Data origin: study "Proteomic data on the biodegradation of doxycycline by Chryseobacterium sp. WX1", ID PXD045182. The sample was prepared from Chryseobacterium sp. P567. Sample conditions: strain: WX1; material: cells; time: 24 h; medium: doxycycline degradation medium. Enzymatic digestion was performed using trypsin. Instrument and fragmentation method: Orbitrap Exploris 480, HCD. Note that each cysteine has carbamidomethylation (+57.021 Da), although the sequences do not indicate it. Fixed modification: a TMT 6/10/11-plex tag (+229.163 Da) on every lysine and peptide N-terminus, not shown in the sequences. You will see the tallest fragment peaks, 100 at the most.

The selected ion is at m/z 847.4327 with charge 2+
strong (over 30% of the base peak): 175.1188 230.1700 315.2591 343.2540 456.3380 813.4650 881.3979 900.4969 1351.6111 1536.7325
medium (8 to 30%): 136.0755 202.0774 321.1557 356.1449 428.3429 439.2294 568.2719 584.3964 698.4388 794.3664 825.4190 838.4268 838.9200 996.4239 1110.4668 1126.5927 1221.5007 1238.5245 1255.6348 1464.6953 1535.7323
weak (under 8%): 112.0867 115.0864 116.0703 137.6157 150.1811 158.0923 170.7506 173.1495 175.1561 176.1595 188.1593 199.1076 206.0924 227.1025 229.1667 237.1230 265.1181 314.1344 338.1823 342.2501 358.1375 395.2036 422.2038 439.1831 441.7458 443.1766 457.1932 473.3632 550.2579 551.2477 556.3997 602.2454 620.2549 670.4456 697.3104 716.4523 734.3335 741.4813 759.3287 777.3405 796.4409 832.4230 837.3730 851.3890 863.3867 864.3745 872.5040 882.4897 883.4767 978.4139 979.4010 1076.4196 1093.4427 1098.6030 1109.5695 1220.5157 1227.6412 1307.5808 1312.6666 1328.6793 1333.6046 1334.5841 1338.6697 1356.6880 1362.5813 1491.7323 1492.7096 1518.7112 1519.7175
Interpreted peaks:
y1+: 175.1188
y2+: 338.1823
y3+: 439.2294
y4+: 568.2719
y5+: 697.3104
y6+: 794.3664
y7+: 881.3979
y8+: 996.4239
y9+: 1110.4668
y10+: 1238.5245
y11+: 1351.6111
b1+: 343.2540
b2+: 456.3380
b3+: 584.3964
b4+: 698.4388
b5+: 813.4650
b6+: 900.4969
b8+: 1126.5927
b9+: 1255.6348
b10+: 1356.6880
y1-NH3+: 158.0923
y2-NH3+: 321.1557
y3-NH3+: 422.2038
y4-H2O+: 550.2579
y4-NH3+: 551.2477
y6-NH3+: 777.3405
y7-H2O+: 863.3867
y7-NH3+: 864.3745
y8-H2O+: 978.4139
y8-NH3+: 979.4010
y9-NH3+: 1093.4427
y10-H2O+: 1220.5157
y10-NH3+: 1221.5007
y11-H2O+: 1333.6046
y11-NH3+: 1334.5841
b5-NH3+: 796.4409
b6-H2O+: 882.4897
b6-NH3+: 883.4767
b8-NH3+: 1109.5695
b10-H2O+: 1338.6697
a1+: 315.2591
a2+: 428.3429
a3+: 556.3997
a4+: 670.4456
a6+: 872.5040
a8+: 1098.6030
a9+: 1227.6412
a10+: 1328.6793
parent-H2O++: 838.4268
parent-NH3++: 838.9200
internal PE-CO: 199.1076
internal PE: 227.1025
internal TY-CO: 237.1230
internal TY: 265.1181
internal SPE: 314.1344
internal PEE: 356.1449
internal QND: 358.1375
internal SPEE: 443.1766
internal PEET: 457.1932
internal PEETY: 620.2549
imm. R-NH3: 112.0867
imm. Y: 136.0755
cleaved tag: 230.1700
Suggested sequence: LIQNDSPEETYR
Confidence: 0.99
Mods: only the fixed ones
Elemental formula: C70[13C]4H117N18[15N]O26
Error: -0.8 ppm
Explained intensity: 82%
Bond coverage: 11 of 11
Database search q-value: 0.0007
Measured neutral mass: 1692.851 Da
Stretches of unproven order: none